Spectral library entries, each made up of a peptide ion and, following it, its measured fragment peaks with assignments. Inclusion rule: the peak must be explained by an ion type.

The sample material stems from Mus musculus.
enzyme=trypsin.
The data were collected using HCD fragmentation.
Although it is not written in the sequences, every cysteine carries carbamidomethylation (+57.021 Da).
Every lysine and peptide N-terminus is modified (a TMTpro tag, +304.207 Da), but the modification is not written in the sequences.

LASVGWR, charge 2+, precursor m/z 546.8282
158.0923; 27 "y1-NH3"
159.0916; 65 "imm(W)"
175.1189; 93 "y1"
305.2135; 9 "tag ion"
344.1716; 20 "y2-NH3"
361.1980; 4 "y2"
390.3035; 12 "a1"
401.1928; 23 "y3-NH3"
418.2199; 9 "y3"
418.2982; 34 "b1"
489.3359; 19 "b2"
500.2599; 8 "y4-NH3"
517.2881; 11 "y4"
537.8229; 33 "prec-H2O++"
558.3593; 5 "b3-H2O"
576.3682; 35 "b3"
587.2944; 5 "y5-NH3"
604.3206; 12 "y5"
647.4418; 8 "a4"
657.4249; 13 "b4-H2O"
658.3305; 3 "y6-NH3"
675.3578; 40 "y6"
675.4355; 34 "b4"
732.4575; 100 "b5"
890.5433; 24 "a6"
918.5333; 18 "b6"
Confidence in the match: 0.99

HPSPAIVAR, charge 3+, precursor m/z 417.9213
141.1021; 14 "internal PA-CO"
157.0971; 27 "internal PS-CO"
157.1335; 2 "internal AI-CO"
158.0923; 6 "y1-NH3"
167.0814; 7 "internal PS-H2O"
169.0970; 20 "internal PA"
175.1189; 27 "y1"
185.0920; 13 "internal PS"
185.1284; 1 "internal AI"
221.6402; 12 "b1++"
229.1295; 4 "y2-NH3"
246.1561; 4 "y2"
256.1294; 2 "internal SPA"
270.1667; 3 "b2++"
282.1812; 11 "internal PAI"
284.1968; 1 "internal AIV"
304.6775; 13 "b3-H2O++"
305.2141; 14 "tag ion"
313.6828; 11 "b3++"
313.7027; 22 "y6++"
328.1977; 4 "y3-NH3"
345.2243; 12 "y3"
353.1818; 1 "internal PSPA"
381.2494; 4 "internal PAIV"
397.7280; 3 "b5++"
411.9172; 2 "prec-H2O+++"
414.2782; 41 "a1"
442.2730; 88 "b1"
452.2858; 1 "internal PAIVA"
458.3084; 23 "y4"
529.3455; 30 "y5"
539.3260; 1 "b2"
598.3636; 3 "a3"
608.3479; 4 "b3-H2O"
609.3730; 3 "y6-NH3"
626.3597; 4 "b3"
626.3975; 100 "y6"
695.4191; 2 "y7-H2O"
713.4299; 21 "y7"
723.4142; 6 "b4"
792.4728; 3 "y8-H2O"
810.4828; 13 "y8"
Confidence in the match: 0.99

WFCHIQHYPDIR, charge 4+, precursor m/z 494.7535
120.0807; 22 "imm(F)"
136.0756; 94 "imm(Y)"
158.0923; 2 "y1-NH3"
175.1189; 10 "y1"
213.0867; 5 "internal PD"
250.6449; 17 "y4++"
271.1762; 3 "y2-NH3"
288.2028; 100 "y2"
298.0969; 2 "internal CH"
305.2143; 3 "tag ion"
332.1758; 3 "y5++"
379.2089; 2 "internal HIQ"
403.2296; 9 "y3"
411.1802; 2 "internal CHI"
438.5553; 3 "b7+++"
463.2991; 3 "a1"
468.2296; 19 "b4++"
483.2566; 3 "y4-NH3"
491.2937; 12 "b1"
500.2825; 50 "y4"
524.7716; 15 "b5++"
563.6046; 2 "b10+++"
588.8004; 49 "b6++"
638.3620; 12 "b2"
657.3299; 26 "b7++"
663.3446; 9 "y5"
669.8227; 2 "y10++"
738.8639; 3 "b8++"
770.3973; 2 "a3"
798.3922; 15 "b3"
800.4041; 4 "y6"
928.4626; 3 "y7"
935.4511; 9 "b4"
1048.5359; 7 "b5"
1176.5946; 8 "b6"
Confidence in the match: 0.99

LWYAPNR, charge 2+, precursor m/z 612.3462
136.0756; 9 "imm(Y)"
158.0920; 14 "y1-NH3"
159.0914; 8 "imm(W)"
175.1188; 57 "y1"
229.1293; 12 "y4++"
272.1351; 16 "y2-NH3"
305.2145; 25 "tag ion"
369.1878; 71 "y3-NH3"
386.2145; 21 "y3"
390.3037; 21 "a1"
418.2984; 64 "b1"
440.2239; 12 "y4-NH3"
457.2522; 22 "y4"
603.3426; 12 "prec-H2O++"
603.8343; 37 "prec-NH3++"
604.3774; 32 "b2"
620.3145; 24 "y5"
739.4459; 12 "a3"
767.4412; 58 "b3"
789.3659; 8 "y6-NH3"
806.3941; 81 "y6"
838.4784; 100 "b4"
1049.5770; 11 "b6"
Confidence in the match: 0.95